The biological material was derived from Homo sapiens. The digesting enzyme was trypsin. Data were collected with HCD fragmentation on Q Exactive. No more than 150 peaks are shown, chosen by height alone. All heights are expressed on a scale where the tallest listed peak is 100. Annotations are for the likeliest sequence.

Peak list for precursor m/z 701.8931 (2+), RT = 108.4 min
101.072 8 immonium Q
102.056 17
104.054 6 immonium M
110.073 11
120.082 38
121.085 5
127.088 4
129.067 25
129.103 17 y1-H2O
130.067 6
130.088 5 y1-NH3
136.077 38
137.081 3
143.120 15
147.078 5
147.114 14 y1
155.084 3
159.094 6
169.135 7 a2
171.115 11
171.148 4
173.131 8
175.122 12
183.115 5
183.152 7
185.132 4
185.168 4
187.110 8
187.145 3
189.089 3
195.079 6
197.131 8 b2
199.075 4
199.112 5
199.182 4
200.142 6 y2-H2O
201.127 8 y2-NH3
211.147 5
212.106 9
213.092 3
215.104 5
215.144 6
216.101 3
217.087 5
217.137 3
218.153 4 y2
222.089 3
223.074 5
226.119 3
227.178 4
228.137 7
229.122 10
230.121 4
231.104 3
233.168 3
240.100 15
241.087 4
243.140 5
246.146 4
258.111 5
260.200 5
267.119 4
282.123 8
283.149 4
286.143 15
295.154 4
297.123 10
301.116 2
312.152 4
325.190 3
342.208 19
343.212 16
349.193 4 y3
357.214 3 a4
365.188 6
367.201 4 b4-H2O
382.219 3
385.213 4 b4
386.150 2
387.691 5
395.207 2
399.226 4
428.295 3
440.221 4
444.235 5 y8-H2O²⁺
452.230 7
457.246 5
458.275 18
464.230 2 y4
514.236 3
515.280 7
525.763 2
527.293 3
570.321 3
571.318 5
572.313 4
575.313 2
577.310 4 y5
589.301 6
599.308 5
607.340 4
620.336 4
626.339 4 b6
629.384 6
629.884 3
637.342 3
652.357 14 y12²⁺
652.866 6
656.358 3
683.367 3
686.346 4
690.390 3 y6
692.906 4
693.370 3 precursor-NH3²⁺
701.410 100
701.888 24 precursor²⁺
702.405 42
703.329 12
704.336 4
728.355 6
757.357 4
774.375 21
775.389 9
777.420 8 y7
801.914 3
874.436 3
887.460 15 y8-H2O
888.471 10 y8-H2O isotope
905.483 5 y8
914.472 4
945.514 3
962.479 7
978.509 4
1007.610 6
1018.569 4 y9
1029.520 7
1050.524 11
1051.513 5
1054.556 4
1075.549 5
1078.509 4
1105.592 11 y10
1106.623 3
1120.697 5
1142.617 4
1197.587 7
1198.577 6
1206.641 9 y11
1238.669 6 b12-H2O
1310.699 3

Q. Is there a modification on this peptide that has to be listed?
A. No, there is none to report.

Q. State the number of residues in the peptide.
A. Its length is 13 residues.

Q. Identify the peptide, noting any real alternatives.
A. VPTSLQSLIDMAK, probability 0.99

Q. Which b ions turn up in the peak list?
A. b2, b4 and b6.

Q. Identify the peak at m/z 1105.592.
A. Ion y10 is the peak at m/z 1105.592: the last 10 residues (SLQSLIDMAK), charge 1+.